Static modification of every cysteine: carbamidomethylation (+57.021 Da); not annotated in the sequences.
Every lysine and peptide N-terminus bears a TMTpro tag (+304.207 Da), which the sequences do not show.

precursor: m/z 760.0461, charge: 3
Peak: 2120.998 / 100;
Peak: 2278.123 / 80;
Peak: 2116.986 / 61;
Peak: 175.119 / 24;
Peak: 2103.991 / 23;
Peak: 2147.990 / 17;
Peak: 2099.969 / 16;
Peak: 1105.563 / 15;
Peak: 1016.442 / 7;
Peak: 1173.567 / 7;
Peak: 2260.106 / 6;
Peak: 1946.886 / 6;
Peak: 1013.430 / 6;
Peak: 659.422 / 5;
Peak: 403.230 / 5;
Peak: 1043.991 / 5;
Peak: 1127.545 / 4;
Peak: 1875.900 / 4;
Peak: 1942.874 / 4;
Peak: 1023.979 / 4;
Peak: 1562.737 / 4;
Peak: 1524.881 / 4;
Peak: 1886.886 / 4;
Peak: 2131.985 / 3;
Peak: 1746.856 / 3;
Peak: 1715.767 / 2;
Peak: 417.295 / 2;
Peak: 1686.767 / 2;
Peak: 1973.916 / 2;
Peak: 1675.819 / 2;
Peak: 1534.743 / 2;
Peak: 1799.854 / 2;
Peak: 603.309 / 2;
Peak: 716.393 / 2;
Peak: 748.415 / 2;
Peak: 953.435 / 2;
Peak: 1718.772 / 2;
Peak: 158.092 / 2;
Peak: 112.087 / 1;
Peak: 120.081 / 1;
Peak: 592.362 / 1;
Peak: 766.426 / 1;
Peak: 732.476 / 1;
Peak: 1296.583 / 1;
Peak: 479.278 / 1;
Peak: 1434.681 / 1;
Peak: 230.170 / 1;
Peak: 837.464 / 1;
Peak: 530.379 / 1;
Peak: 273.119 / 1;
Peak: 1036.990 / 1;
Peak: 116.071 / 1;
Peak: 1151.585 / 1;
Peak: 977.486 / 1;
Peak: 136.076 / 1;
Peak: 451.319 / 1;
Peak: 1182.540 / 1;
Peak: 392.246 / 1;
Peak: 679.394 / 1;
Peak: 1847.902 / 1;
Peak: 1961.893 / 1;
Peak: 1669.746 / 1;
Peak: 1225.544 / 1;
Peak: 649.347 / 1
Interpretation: SSLSSAQADFNQLAELDR + a sodium ion in place of a proton (+21.982 Da) (site open) 90%
Matched peaks: imm(R-NH3) (112.087), imm(F) (120.081), y1-NH3 (158.092), y1 (175.119), y2-NH3 (273.119), b1 (392.246), y3 (403.230), b2 (479.278), b3 (592.362), y5 (603.309), b4 (679.394), y6 (716.393), b5-H2O (748.415), b5 (766.426), b6 (837.464), y9 (1105.563), b9 (1173.567), y10-NH3 (1225.544), y11-NH3 (1296.583), b11 (1434.681), a12 (1534.743), b12 (1562.737), y15-NH3 (1669.746), b13 (1675.819), y15 (1686.767), b14 (1746.856), y16 (1799.854), a15 (1847.902), b15 (1875.900), y17 (1886.886), prec (2278.123)

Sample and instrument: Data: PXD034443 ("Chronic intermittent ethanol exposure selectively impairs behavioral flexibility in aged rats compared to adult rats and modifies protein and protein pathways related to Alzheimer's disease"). Origin (species): Rattus norvegicus. Sample conditions: material: hippocampus; time: aged (70 weeks old at start); tmt mix: ethanol gavage and water gavage rats; fraction: 18. Proteolytic enzyme: trypsin. Note that the instrument was Q Exactive HF.